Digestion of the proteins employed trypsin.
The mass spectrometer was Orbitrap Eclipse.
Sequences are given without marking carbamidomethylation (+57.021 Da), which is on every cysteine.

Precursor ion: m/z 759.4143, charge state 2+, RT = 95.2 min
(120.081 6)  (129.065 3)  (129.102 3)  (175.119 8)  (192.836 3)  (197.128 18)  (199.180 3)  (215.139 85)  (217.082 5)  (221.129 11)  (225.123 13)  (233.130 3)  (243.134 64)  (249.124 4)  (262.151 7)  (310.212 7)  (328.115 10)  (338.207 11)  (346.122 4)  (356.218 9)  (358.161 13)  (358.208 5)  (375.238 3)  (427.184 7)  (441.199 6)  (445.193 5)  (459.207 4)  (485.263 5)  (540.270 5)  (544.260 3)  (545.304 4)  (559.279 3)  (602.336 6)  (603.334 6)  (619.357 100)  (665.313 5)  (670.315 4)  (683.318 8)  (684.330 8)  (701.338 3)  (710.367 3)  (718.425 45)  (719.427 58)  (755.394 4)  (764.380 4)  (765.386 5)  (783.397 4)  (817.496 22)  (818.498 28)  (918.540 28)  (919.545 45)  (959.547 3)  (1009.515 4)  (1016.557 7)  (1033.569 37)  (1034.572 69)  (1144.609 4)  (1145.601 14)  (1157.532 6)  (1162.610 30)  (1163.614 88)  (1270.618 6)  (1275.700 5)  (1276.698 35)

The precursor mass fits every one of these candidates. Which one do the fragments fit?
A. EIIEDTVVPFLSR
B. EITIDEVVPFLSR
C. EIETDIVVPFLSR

EIIEDTVVPFLSR, labeled A. Matched ions (b and y): 14 for A, 9 for B and 9 for C.

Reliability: near certain
Annotation:
- y1, 175.119
- y2, 262.151
- y3, 375.238
- y5, 619.357
- y6, 718.425
- y7, 817.496
- y8, 918.540
- y9, 1033.569
- y10, 1162.610
- y11, 1275.700
- b2, 243.134
- b3, 356.218
- b4, 485.263
- b6, 701.338
- y3-NH3, 358.208
- y5-NH3, 602.336
- y10-H2O, 1144.609
- b2-H2O, 225.123
- b3-H2O, 338.207
- b6-H2O, 683.318
- a2, 215.139
- internal VP, 197.128
- internal DT, 217.082
- internal EDT-H2O, 328.115
- internal EDT, 346.122
- internal IED, 358.161
- internal EDTV, 445.193
- internal IEDT, 459.207
- F immonium, 120.081